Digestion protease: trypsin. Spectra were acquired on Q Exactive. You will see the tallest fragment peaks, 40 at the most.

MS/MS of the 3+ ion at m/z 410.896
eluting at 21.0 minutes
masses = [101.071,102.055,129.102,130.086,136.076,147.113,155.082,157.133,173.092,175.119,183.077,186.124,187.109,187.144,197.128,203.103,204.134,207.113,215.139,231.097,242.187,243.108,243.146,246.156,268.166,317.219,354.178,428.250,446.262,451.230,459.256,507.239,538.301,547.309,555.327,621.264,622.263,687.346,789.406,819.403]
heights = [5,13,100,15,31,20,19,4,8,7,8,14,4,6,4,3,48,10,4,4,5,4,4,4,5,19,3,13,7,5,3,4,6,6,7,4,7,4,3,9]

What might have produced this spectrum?
EAIKNQTELGK (near certain)

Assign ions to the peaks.
| m/z | ion |
|---|---|
| 147.11 | y1+ |
| 204.13 | y2+ |
| 317.22 | y3+ |
| 446.26 | y4+ |
| 547.31 | y5+ |
| 789.41 | y7+ |
| 459.26 | y8++ |
| 129.10 | y1-H2O+ |
| 130.09 | y1-NH3+ |
| 186.12 | y2-H2O+ |
| 187.11 | y2-NH3+ |
| 428.25 | y4-H2O+ |
| 183.08 | b2-H2O+ |
| 538.30 | b5-H2O+ |
| 102.06 | a1+ |
| 173.09 | a2+ |
| 101.07 | immonium Q |

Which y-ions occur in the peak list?
y1, y2, y3, y4, y5, y7 and y8.

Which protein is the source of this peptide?
Adenylate kinase (adk, A0A0B7GTS1, Treponema phagedenis), residues 37 to 47.

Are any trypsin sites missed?
The enzyme failed to cut after K4, giving a count of 1.

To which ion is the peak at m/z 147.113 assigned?
The peak at m/z 147.113 is y1+: the last residue (K), charge 1+.